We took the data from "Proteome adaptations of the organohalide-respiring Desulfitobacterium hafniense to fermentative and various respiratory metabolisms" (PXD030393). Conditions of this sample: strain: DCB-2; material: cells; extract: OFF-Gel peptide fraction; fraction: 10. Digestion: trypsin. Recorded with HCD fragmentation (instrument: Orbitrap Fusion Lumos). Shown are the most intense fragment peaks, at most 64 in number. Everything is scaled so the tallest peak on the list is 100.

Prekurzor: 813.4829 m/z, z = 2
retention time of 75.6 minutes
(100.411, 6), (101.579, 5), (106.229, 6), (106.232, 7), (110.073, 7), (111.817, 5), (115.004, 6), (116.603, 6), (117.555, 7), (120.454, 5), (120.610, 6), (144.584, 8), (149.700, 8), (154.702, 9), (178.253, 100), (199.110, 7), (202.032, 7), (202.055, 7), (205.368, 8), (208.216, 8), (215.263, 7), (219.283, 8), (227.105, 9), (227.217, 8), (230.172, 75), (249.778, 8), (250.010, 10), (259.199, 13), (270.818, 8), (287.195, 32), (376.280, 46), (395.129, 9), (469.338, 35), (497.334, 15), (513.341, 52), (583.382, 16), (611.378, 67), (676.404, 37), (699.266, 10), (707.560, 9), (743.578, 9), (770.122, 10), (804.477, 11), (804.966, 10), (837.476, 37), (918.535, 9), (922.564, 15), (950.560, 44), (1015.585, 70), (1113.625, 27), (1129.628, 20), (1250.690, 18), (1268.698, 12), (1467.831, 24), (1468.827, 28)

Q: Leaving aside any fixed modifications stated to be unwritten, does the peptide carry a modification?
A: Yes, the following: a TMT 6/10/11-plex tag on the N-terminus and a TMT 6/10/11-plex tag on K10.

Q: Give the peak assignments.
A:
376.280  y(1)+
513.341  y(2)+
676.404  y(3)+
918.535  y(5)+
1015.585  y(6)+
1129.628  y(7)+
287.195  b(1)+
497.334  b(3)+
611.378  b(4)+
837.476  b(6)+
950.560  b(7)+
1113.625  b(8)+
1250.690  b(9)+
259.199  a(1)+
469.338  a(3)+
583.382  a(4)+
922.564  a(7)+
804.477  precursor-H2O++
804.966  precursor-NH3++
199.110  internal PE-CO
227.105  internal PE
110.073  imm. H
230.172  whole tag

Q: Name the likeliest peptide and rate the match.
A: [TMT6plex]-GPINPELYHK[TMT6plex]
Reliability: 0.99